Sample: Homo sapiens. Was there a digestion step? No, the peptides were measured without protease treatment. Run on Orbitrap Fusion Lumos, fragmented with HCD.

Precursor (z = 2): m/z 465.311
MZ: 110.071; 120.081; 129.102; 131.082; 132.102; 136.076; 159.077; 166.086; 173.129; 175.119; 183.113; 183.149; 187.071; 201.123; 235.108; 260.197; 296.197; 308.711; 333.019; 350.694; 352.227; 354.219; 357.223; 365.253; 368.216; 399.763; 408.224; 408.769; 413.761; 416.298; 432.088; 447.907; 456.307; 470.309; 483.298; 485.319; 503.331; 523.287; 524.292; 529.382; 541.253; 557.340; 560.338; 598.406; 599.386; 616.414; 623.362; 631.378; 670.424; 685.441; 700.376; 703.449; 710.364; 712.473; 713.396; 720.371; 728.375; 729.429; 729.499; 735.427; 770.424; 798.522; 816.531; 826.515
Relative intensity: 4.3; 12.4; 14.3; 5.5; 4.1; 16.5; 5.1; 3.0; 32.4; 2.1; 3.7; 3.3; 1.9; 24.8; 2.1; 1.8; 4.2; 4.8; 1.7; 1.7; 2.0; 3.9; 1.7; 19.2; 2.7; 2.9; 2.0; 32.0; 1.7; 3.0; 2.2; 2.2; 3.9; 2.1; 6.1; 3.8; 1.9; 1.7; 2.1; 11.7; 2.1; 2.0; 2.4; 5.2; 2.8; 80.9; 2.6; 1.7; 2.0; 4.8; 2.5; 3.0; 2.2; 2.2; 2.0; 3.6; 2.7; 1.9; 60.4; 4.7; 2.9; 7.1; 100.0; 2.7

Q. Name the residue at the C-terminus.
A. It is leucine or isoleucine (L/I).

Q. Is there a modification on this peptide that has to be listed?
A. None to report.

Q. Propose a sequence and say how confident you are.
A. ISISLRKI
Assignment confidence: 0.99
Could also be: none

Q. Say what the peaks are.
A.
y1	132.102
a2	173.129
b2-H2O	183.113
b2	201.123
y2	260.197
b3-H2O	296.197
y5++	308.711
int. SLR	357.223
y6++	365.253
b7++	399.763
y7++	408.769
y3	416.298
precursor-H2O++	456.307
int. ISLR	470.309
int. SLRK	485.319
y4	529.382
y5-H2O	598.406
y5-NH3	599.386
y5	616.414
b6	670.424
y6-NH3	712.473
y6	729.499
b7	798.522
y7	816.531

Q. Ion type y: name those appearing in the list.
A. y1, y2, y3, y4, y5, y6 and y7.

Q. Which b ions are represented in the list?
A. b2, b6 and b7.